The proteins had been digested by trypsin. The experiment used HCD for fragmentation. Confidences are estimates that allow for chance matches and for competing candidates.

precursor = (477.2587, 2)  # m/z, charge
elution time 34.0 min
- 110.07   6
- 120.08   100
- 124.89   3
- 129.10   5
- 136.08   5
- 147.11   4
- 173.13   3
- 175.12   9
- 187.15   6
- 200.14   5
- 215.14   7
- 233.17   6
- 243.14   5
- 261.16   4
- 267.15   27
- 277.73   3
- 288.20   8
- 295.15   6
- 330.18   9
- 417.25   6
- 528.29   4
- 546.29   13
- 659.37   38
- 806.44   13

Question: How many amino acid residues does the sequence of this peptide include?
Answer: 7 residues long.

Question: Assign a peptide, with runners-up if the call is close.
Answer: FFLEELR (prob. 99%)

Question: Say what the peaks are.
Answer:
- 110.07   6 unassigned
- 120.08   100 immonium F
- 124.89   3 unassigned
- 129.10   5 unassigned
- 136.08   5 unassigned
- 147.11   4 unassigned
- 173.13   3 unassigned
- 175.12   9 y1
- 187.15   6 unassigned
- 200.14   5 unassigned
- 215.14   7 internal-LE-CO
- 233.17   6 internal-FL-CO
- 243.14   5 internal-LE
- 261.16   4 internal-FL
- 267.15   27 a2
- 277.73   3 unassigned
- 288.20   8 y2
- 295.15   6 b2
- 330.18   9 unassigned
- 417.25   6 y3
- 528.29   4 unassigned
- 546.29   13 y4
- 659.37   38 y5
- 806.44   13 unassigned

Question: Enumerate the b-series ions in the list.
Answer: b2.